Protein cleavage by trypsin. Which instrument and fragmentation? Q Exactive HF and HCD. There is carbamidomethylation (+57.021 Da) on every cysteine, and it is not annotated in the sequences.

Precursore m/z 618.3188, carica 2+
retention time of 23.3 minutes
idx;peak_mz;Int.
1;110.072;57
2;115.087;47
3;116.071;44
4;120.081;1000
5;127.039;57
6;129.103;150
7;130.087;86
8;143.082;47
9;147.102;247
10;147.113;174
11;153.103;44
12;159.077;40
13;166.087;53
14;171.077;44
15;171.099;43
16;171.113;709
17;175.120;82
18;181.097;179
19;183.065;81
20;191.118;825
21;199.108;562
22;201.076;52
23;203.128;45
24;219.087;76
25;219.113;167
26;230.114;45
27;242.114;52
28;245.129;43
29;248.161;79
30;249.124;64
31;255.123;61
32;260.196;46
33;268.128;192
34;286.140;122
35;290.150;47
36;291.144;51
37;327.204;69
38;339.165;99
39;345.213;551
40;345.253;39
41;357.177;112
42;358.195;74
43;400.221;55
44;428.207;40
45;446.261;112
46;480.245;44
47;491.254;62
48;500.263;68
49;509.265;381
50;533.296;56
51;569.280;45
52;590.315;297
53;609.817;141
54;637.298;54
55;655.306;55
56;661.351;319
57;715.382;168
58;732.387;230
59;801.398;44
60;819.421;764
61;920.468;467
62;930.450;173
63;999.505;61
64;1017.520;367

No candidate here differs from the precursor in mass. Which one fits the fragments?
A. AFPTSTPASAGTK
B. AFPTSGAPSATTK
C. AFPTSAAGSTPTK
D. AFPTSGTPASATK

The answer is AFPTSAAGSTPTK, option C. Matched b and y ions stand at 8 for A, 8 for B, 13 for C and 8 for D.

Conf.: 99%
What each peak is:
mz,ion
147.11,y(1) +K
248.16,y(2) +T
345.21,y(3) +P
446.26,y(4) +T
533.30,y(5) +S
590.32,y(6) +G
661.35,y(7) +A
732.39,y(8) +A
819.42,y(9) +S
920.47,y(10) +T
1017.52,y(11) +P
509.27,y(11)^2
219.11,b(2) +AF
129.10,y(1)-H2O
130.09,y(1)-NH3
327.20,y(3)-H2O
999.51,y(11)-H2O
500.26,y(11)-H2O^2
191.12,a(2)
115.09,internal-AA-CO
143.08,internal-AA
159.08,internal-SA
171.11,internal-PT-CO
181.10,internal-PT-H2O
199.11,internal-PT
230.11,internal-SAA
245.13,internal-FP
268.13,internal-PTS-H2O
286.14,internal-PTS
357.18,internal-PTSA
120.08,Imm-F